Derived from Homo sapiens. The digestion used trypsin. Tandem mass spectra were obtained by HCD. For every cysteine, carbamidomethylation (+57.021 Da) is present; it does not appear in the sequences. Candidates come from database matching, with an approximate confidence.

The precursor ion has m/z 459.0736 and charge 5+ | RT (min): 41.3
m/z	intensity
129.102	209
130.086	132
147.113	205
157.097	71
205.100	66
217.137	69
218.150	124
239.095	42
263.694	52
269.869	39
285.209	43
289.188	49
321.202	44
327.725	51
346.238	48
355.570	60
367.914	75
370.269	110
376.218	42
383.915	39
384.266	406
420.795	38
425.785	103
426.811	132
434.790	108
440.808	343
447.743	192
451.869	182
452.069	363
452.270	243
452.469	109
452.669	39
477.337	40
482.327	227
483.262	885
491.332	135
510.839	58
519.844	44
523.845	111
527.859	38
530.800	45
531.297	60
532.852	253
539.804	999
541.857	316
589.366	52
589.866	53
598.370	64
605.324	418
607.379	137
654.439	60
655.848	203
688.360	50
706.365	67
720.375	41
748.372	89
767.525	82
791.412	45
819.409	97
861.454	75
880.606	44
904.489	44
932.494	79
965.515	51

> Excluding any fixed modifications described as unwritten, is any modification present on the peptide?
Negative.

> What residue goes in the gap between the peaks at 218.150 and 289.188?
Between the peaks lies a gap of 71.038, matching alanine (A), for which the residue mass is 71.037.

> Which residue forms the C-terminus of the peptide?
K (lysine).

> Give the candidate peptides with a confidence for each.
RKLKGAILTTMLATRNFSAAK
Confidence: 0.99

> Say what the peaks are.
[(129.102, "y1-H2O"), (130.086, "y1-NH3"), (147.113, "y1"), (218.150, "y2"), (263.694, "b4(2+)"), (289.188, "y3"), (327.725, "b6(2+)"), (376.218, "y4"), (384.266, "b7(2+)"), (440.808, "b8(2+)"), (447.743, "y8(2+)"), (482.327, "b9-H2O(2+)"), (483.262, "y9(2+)"), (491.332, "b9(2+)"), (530.800, "y10-H2O(2+)"), (532.852, "b10-H2O(2+)"), (539.804, "y10(2+)"), (541.857, "b10(2+)"), (598.370, "b11-H2O(2+)"), (605.324, "y11(2+)"), (607.379, "b11(2+)"), (654.439, "b6"), (655.848, "y12(2+)"), (706.365, "y13(2+)"), (767.525, "b7"), (880.606, "b8"), (965.515, "y9")]